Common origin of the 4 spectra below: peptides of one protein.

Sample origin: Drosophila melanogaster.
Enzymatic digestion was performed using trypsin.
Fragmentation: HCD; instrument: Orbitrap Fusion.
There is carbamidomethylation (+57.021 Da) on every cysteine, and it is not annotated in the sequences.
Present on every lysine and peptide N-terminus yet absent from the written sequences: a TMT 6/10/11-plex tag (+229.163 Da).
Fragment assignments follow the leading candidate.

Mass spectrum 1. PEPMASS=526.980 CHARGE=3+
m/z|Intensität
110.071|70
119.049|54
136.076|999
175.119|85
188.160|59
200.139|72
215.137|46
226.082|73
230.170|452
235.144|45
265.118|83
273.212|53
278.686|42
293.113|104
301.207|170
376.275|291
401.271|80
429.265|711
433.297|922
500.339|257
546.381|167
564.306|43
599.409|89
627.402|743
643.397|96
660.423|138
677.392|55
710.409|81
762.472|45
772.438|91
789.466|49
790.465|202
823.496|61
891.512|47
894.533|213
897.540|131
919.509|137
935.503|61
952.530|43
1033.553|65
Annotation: 376.275 -> y1 +K, 433.297 -> y2 +G, 546.381 -> y3 +L, 660.423 -> y4 +N, 789.466 -> y5 +E, 952.530 -> y6 +Y, 301.207 -> b1 +A, 429.265 -> b2 +Q, 627.402 -> b4 +VV, 790.465 -> b5 +Y, 919.509 -> b6 +E, 1033.553 -> b7 +N, 643.397 -> y4-NH3, 772.438 -> y5-NH3, 935.503 -> y6-NH3, 273.212 -> a1, 401.271 -> a2, 500.339 -> a3, 599.409 -> a4, 762.472 -> a5, 891.512 -> a6, 265.118 -> YE-CO internal, 293.113 -> YE internal, 136.076 -> imm Y, 230.170 -> tag ion
Putative peptide: AQVVYENLGK, probability 0.99

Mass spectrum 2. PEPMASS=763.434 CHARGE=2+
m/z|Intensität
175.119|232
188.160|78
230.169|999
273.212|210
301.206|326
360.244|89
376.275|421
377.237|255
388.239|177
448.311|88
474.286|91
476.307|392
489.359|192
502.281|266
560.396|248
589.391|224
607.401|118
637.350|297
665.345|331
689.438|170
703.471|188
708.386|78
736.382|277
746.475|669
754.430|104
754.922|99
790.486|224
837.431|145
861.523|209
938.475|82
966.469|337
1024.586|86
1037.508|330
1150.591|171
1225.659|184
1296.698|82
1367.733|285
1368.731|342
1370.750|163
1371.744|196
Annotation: 376.275 -> y1 +K, 489.359 -> y2 +L, 560.396 -> y3 +A, 689.438 -> y4 +E, 790.486 -> y5 +T, 861.523 -> y6 +A, 1024.586 -> y7 +Y, 1225.659 -> y9 +SN, 301.206 -> b1 +A, 388.239 -> b2 +S, 502.281 -> b3 +N, 665.345 -> b4 +Y, 736.382 -> b5 +A, 837.431 -> b6 +T, 966.469 -> b7 +E, 1037.508 -> b8 +A, 1150.591 -> b9 +L, 273.212 -> a1, 360.244 -> a2, 474.286 -> a3, 637.350 -> a4, 708.386 -> a5, 938.475 -> a7, 754.430 -> precursor-H2O(2+), 754.922 -> precursor-NH3(2+), 230.169 -> tag ion
Putative peptide: ASNYATEALK, probability 0.99

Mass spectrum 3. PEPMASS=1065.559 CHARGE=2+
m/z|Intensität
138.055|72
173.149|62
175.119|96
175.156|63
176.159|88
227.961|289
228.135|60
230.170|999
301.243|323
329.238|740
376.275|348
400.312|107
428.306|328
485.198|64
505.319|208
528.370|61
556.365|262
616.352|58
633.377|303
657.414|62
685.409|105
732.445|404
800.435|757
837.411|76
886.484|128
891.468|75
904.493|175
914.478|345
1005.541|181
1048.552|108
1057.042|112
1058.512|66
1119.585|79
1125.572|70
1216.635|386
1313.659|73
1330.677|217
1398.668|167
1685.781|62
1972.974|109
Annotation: 376.275 -> y1 +K, 505.319 -> y2 +E, 633.377 -> y3 +Q, 732.445 -> y4 +V, 904.493 -> y6 +GD, 1005.541 -> y7 +T, 1119.585 -> y8 +N, 1216.635 -> y9 +P, 1330.677 -> y10 +N, 329.238 -> b1 +V, 428.306 -> b2 +V, 556.365 -> b3 +Q, 685.409 -> b4 +E, 800.435 -> b5 +D, 914.478 -> b6 +N, 1125.572 -> b8 +PN, 1398.668 -> b11 +TGD, 616.352 -> y3-NH3, 886.484 -> y6-H2O, 1313.659 -> y10-NH3, 1685.781 -> y13-NH3, 301.243 -> a1, 400.312 -> a2, 528.370 -> a3, 657.414 -> a4, 1057.042 -> precursor-NH3(2+), 228.135 -> VQ internal, 485.198 -> PNTGD internal, 230.170 -> tag ion
Putative peptide: VVQEDNPNTGDVQEK, probability 0.99

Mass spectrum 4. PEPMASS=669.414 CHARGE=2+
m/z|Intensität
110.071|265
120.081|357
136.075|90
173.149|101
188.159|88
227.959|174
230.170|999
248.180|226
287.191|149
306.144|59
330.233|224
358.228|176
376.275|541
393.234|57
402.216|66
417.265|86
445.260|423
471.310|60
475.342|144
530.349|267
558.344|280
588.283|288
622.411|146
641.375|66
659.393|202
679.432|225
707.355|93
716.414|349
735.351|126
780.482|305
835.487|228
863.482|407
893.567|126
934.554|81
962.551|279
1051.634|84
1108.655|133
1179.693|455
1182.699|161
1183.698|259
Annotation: 376.275 -> y1 +K, 475.342 -> y2 +V, 622.411 -> y3 +F, 679.432 -> y4 +G, 780.482 -> y5 +T, 893.567 -> y6 +I, 1051.634 -> y8 +AS, 287.191 -> b1 +G, 358.228 -> b2 +A, 445.260 -> b3 +S, 558.344 -> b4 +I, 659.393 -> b5 +T, 716.414 -> b6 +G, 863.482 -> b7 +F, 962.551 -> b8 +V, 641.375 -> b5-H2O, 330.233 -> a2, 417.265 -> a3, 530.349 -> a4, 835.487 -> a7, 934.554 -> a8, 306.144 -> TGF internal, 120.081 -> imm F, 230.170 -> tag ion
Putative peptide: GASITGFVK, probability 0.99

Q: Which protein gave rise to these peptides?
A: Signal recognition particle subunit SRP68 (Srp68, Q9VSS2).

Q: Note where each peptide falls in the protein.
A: VVQEDNPNTGDVQEK (2-16), AQVVYENLGK (189-198), ASNYATEALK (462-471), GASITGFVK (585-593).

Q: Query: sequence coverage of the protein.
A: Together they cover 44 out of 604 residues (7%).